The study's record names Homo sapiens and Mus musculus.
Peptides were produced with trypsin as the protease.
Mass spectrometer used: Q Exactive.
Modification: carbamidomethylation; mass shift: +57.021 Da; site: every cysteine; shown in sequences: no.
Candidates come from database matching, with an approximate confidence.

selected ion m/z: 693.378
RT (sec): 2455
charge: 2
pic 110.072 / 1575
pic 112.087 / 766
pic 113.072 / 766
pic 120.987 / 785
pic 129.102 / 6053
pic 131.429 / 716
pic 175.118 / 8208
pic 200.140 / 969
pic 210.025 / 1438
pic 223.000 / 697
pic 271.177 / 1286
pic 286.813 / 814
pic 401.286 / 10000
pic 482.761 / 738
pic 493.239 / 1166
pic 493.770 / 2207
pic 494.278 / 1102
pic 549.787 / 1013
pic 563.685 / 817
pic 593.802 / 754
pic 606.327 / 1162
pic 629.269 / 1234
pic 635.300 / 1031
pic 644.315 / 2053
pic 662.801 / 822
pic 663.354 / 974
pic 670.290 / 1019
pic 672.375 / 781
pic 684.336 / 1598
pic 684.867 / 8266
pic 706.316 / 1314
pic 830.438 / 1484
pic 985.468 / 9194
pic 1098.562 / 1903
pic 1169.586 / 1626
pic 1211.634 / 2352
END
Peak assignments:
y1 +R	175.118
y3 +II	401.286
y7	830.438
y8^2 +R	493.770
y10^2 +AE	593.802
b2 +AK	200.140
b3 +A	271.177
b9	985.468
b9^2	493.239
b10 +I	1098.562
b10^2	549.787
b11 +I	1211.634
b11^2	606.327
y10-NH3	1169.586
parent-NH3^2	684.867
imm. R-NH3	112.087
Likeliest peptide: AKAERENADIIR - 99%
Elemental formula: C57H100N20O20 | Cleavages seen: 7 of 11 | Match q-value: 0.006 | Neutral mass: 1384.741 Da